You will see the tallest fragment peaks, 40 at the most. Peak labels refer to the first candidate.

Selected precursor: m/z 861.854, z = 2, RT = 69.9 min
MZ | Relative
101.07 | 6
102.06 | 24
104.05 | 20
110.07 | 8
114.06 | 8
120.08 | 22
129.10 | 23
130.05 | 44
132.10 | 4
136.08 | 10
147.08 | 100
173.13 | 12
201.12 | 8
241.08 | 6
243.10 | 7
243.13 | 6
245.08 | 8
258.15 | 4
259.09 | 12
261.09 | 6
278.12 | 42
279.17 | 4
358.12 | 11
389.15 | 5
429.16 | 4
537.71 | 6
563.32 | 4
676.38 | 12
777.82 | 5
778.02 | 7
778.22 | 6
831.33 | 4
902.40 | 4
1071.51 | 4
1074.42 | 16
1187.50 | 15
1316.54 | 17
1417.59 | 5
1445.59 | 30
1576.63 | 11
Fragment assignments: 147.08 [y1 +Q], 278.12 [y2 +M], 114.06 [b1 +(+42.01)-A], 243.10 [b2 +E], 358.12 [b3 +D], 429.16 [b4 +A], 831.33 [b7 +DMR], 1074.42 [b9 +NE], 537.71 [b9 2+], 1187.50 [b10 +L], 1316.54 [b11 +E], 1445.59 [b12 +E], 1576.63 [b13 +M], 130.05 [y1-NH3], 261.09 [y2-NH3], 389.15 [y3-H2O], 1417.59 [a12], 241.08 [internal EE-H2O], 243.13 [internal EL], 245.08 [internal ED], 259.09 [internal EE], 101.07 [immonium Q], 102.06 [immonium E], 104.05 [immonium M]
Best hit: (+42.01)-AEDADMRNELEEMQ (99%)
Modified residues: acetylation on the N-terminus
Chemical formula: C67H107N19O30S2
Matched intensity: 75%
From protein: Synaptosomal-associated protein 25 (Snap25, P60879)
Position in protein: 2-15
Measured neutral mass: 1721.693 Da
Residues whose order the peaks leave open: D5-R7, N8-E9

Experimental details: The sample derives from Mus musculus. No protease was used to prepare these peptides. The technique used to fragment the peptides was HCD.